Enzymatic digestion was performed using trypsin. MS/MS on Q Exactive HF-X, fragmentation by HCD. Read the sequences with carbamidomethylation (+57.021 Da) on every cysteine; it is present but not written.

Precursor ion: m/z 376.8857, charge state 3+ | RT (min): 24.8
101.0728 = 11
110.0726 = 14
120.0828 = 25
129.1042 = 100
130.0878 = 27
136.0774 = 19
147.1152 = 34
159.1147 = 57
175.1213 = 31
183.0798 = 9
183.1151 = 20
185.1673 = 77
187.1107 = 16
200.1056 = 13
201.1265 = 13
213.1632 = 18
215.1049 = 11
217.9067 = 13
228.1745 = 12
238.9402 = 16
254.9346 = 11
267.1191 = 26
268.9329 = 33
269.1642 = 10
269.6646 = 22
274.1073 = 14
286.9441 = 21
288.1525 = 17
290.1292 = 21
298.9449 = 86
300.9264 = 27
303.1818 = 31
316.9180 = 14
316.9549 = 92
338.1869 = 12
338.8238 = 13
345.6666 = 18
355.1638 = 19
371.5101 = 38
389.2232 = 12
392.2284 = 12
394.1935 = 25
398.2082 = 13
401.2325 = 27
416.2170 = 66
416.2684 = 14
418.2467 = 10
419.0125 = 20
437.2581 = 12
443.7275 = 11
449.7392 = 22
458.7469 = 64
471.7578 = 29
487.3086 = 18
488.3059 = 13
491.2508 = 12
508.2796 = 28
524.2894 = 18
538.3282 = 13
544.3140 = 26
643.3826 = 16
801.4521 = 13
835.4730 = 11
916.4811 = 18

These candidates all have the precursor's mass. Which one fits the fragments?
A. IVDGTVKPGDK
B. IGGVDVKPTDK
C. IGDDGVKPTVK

IVDGTVKPGDK, choice A. Number of matched b and y ions: 10 for A, 2 for B and 2 for C.

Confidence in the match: 99%
Matched peaks:
y1-H2O: 129.1042
y1-NH3: 130.0878
y1: 147.1152
a2: 185.1673
b2: 213.1632
internal DGT: 274.1073
y8-H2O 2+: 392.2284
y4-H2O: 398.2082
y8 2+: 401.2325
y4: 416.2170
y9-H2O 2+: 449.7392
y9 2+: 458.7469
y10 2+: 508.2796
y5: 544.3140
y6: 643.3826
y8: 801.4521
y9: 916.4811